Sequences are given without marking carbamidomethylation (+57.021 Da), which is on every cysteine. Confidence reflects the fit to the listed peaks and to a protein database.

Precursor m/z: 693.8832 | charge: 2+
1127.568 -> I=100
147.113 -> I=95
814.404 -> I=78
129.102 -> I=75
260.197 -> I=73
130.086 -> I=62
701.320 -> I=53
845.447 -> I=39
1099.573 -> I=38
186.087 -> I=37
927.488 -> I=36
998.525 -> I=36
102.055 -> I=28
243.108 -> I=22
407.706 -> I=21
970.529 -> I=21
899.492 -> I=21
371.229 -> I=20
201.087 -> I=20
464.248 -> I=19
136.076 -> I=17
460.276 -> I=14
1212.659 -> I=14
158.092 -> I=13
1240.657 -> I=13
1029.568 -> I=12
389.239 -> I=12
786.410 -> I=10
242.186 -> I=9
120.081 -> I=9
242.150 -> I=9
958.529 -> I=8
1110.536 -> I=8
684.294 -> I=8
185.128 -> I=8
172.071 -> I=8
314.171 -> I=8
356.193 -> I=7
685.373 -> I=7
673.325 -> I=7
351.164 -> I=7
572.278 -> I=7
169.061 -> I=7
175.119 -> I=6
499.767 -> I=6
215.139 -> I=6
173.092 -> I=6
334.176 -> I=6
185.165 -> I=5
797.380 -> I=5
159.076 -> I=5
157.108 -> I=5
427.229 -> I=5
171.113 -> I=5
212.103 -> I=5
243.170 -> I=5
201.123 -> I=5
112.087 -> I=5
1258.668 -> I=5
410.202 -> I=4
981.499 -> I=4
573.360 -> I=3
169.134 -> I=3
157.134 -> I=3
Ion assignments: 147.11 y1 +K, 260.20 y2 +L, 389.24 y3 +E, 460.28 y4 +A, 573.36 y5 +L, 572.28 b5, 701.32 b6 +E, 351.16 b6++, 814.40 b7 +L, 407.71 b7++, 927.49 b8 +L, 464.25 b8++, 998.53 b9 +A, 499.77 b9++, 1127.57 b10 +E, 1240.66 b11 +L, 129.10 y1-H2O, 130.09 y1-NH3, 242.19 y2-H2O, 243.17 y2-NH3, 371.23 y3-H2O, 684.29 b6-NH3, 797.38 b7-NH3, 981.50 b9-NH3, 1110.54 b10-NH3, 673.33 a6, 786.41 a7, 899.49 a8, 970.53 a9, 1099.57 a10, 1212.66 a11, 685.37 precursor-NH3++, 157.13 internal LA-CO, 173.09 internal AE-CO, 185.13 internal LA, 201.09 internal AE, 314.17 internal LAE, 102.06 immonium E, 112.09 immonium R-NH3
Peptide: RSQAEELLAELK
Confidence: secure
Lower-ranked matches: none close
Formula: C59H103N17O21
Monoisotopic mass: 1385.7514 Da
Mass error: +0.3 ppm
Explained intensity: 79%
Bond coverage: 7 of 11
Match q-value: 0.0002
Measured neutral mass: 1385.752 Da
Stretches of unproven order: R1-E5

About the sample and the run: Sampled organism(s): Synechococcus elongatus PCC 7942 = FACHB-805. Recorded for this sample: strain: PCC 7942; material: isolated thylakoid membranes; genotype: wild type; medium: BG11; treatment: growth light (40 µmol photons m-2 s-1); time: 14 days. The digesting enzyme was trypsin. What were the spectra measured on? Q Exactive.